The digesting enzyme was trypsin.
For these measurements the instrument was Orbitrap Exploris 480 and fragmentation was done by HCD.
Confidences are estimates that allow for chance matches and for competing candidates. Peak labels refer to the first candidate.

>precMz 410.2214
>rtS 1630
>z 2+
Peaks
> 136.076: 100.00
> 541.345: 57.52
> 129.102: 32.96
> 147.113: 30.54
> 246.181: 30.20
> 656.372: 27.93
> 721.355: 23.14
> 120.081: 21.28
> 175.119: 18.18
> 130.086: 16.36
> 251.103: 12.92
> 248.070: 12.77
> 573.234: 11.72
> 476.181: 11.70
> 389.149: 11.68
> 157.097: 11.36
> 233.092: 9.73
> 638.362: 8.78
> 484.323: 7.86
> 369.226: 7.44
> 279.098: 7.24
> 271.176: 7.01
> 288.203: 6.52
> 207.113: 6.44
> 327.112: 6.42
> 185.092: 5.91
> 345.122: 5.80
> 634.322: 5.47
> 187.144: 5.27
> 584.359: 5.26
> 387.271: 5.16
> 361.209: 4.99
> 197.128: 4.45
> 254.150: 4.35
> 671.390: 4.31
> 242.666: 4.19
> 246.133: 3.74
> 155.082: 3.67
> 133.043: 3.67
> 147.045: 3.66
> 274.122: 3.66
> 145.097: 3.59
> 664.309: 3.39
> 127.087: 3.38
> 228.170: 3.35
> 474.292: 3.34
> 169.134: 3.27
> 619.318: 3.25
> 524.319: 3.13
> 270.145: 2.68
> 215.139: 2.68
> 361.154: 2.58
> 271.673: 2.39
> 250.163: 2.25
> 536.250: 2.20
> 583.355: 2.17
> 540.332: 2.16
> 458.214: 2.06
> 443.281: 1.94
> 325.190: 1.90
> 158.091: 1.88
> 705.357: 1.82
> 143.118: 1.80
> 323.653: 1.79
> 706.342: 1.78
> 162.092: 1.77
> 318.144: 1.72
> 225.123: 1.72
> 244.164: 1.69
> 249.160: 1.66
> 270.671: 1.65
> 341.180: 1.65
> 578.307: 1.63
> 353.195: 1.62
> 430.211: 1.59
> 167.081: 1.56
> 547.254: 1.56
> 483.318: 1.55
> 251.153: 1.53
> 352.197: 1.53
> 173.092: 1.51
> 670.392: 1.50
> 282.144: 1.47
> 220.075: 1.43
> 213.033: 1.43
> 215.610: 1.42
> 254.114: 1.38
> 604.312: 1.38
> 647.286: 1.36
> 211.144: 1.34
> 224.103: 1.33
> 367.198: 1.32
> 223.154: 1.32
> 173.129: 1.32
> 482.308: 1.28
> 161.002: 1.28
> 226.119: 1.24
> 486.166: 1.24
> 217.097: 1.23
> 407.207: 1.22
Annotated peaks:
175.12  y_1
288.20  y_2
387.27  y_3
484.32  y_4
242.67  y_4 2+
541.35  y_5
271.18  y_5 2+
656.37  y_6
279.10  b_2
158.09  y_1-NH3
524.32  y_5-NH3
638.36  y_6-H2O
251.10  a_2
254.15  int(GPV)
136.08  imm(Y)
Interpretation: YDGPVIR
Confidence in the match: very strong
Alternative assignments: none found
Mods: none; Elemental formula: C37H58N10O11; Mass error: -0.5 ppm; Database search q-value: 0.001; Measured neutral mass: 818.428 Da; Stretches of unproven order: none
Probably co-isolated: FSTIPPR [z=2] - y_3 369.23, y_4 482.31, y_5 583.36, y_6 670.39